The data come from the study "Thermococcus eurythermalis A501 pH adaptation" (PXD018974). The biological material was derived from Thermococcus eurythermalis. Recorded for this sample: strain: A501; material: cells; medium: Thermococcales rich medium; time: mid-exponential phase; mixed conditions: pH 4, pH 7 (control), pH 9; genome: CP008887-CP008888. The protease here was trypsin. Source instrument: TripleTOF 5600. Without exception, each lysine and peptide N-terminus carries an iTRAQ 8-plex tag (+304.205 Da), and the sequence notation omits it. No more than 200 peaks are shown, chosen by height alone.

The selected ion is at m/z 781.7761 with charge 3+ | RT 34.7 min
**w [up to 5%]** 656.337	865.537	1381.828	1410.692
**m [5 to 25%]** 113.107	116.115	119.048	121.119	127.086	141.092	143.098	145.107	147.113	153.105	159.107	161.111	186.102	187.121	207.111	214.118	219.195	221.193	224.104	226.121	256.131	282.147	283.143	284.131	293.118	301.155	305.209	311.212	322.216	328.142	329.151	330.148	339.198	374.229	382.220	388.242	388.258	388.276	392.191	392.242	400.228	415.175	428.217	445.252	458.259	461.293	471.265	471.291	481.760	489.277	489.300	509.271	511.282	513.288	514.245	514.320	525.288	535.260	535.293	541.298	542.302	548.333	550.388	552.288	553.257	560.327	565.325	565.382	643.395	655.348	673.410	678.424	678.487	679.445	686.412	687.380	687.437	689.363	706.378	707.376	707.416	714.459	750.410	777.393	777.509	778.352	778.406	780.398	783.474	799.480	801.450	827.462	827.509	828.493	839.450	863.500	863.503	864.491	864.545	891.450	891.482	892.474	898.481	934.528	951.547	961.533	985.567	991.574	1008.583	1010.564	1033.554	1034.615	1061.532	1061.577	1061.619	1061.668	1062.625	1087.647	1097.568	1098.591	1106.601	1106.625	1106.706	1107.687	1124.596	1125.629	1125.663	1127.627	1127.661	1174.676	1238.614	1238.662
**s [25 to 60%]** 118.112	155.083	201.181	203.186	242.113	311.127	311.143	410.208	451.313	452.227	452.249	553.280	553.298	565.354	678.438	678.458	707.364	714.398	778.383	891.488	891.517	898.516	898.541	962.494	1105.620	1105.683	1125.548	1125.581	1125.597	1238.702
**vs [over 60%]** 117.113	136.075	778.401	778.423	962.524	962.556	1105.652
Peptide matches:
1) M[Oxidation]TPGAIAYIPGSSVINK (prob. 99%)
Modifications: oxidation on M1
Theoretical neutral mass: 2342.3129 Da
Intensity explained: 41%
Protein: Pyruvate synthase subunit PorD (porD, A0A097QRR9)
Protein positions: 21-37
Organism: Thermococcus eurythermalis
Assigned peaks:
113.107	reporter
116.115	reporter
117.113	reporter
118.112	reporter
121.119	reporter
136.075	imm. Y
224.104	PGS-H2O internal
226.121	PGA internal
242.113	PGS internal
256.131	TPG internal
305.209	intact tag
339.198	PGAI internal
428.217	PGSSV internal
451.313	y1
452.249	b1
489.300	b2-CH4SO
525.288	a2
535.293	b2-H2O
541.298	PGSSVI internal
548.333	y2-NH3
553.298	b2
565.325	y14+++
565.354	y2
678.438	y3
679.445	y3 M+1
689.363	b4-H2O
707.364	b4
714.398	b5-CH4SO
750.410	a5
777.509	y4
778.406	b5
783.474	y12++
863.500	a6
864.491	a6 M+1
864.545	y5
865.537	y5 M+1
891.488	b6
898.516	b7-CH4SO
934.528	y6-NH3
951.547	y6
962.524	b7
991.574	y7-NH3
1008.583	y7
1061.577	b8-CH4SO
1087.647	y8-H2O
1105.652	y8
1125.597	b8
1174.676	b9-CH4SO
1238.662	b9
1381.828	y10